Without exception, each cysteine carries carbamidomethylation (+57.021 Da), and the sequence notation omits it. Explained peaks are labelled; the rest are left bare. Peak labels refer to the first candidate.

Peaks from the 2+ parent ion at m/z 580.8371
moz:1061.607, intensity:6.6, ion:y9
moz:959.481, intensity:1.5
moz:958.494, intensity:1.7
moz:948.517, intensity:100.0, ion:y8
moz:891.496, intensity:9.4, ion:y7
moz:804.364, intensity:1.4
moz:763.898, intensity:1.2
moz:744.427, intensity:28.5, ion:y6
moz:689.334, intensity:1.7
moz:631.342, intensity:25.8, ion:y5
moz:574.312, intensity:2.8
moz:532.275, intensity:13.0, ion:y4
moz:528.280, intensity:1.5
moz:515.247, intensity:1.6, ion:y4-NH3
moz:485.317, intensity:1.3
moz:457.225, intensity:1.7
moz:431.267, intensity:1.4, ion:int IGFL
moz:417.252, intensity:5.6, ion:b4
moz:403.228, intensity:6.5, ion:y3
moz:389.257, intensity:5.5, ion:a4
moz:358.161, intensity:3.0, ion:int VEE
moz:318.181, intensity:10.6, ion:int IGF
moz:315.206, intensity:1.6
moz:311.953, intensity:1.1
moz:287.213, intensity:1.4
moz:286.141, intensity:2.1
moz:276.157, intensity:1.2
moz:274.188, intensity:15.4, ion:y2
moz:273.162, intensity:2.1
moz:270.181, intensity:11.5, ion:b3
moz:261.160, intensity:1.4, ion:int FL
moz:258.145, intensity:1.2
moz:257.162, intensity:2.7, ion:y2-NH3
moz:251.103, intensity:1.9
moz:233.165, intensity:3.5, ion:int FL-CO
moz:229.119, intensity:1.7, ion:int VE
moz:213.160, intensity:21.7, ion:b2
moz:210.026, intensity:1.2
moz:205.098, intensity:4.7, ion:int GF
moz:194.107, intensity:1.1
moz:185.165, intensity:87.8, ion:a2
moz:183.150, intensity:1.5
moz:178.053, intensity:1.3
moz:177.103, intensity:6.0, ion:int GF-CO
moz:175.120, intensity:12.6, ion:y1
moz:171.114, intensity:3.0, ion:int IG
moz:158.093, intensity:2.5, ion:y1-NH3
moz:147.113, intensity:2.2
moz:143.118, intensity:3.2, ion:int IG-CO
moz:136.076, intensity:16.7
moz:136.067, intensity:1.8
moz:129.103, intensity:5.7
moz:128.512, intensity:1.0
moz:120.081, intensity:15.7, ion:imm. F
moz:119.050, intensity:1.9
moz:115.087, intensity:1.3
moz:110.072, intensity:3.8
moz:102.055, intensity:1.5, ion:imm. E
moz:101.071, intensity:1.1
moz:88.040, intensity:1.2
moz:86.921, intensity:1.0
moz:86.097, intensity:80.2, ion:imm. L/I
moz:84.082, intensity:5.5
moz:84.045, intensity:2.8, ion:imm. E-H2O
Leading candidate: VIGFLVEEVR (confidence 99%)
Modified residues: none
Theoretical neutral mass: 1159.6601 Da
Precursor mass error: -0.4 ppm
Protein match: Aminoglycoside phosphotransferase domain-containing protein (FUG_LOCUS477404, A0A2H3H3I7)
Species: Gibberella zeae
Observed mass: 1159.660 Da
Order not shown by the fragments: none

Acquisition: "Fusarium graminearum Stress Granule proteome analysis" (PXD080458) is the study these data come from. In terms of species, the sample is from Fusarium graminearum. Sample details: extract: stress granule-enriched fraction. The digest was prepared with trypsin. Tandem mass spectra were obtained on Q Exactive.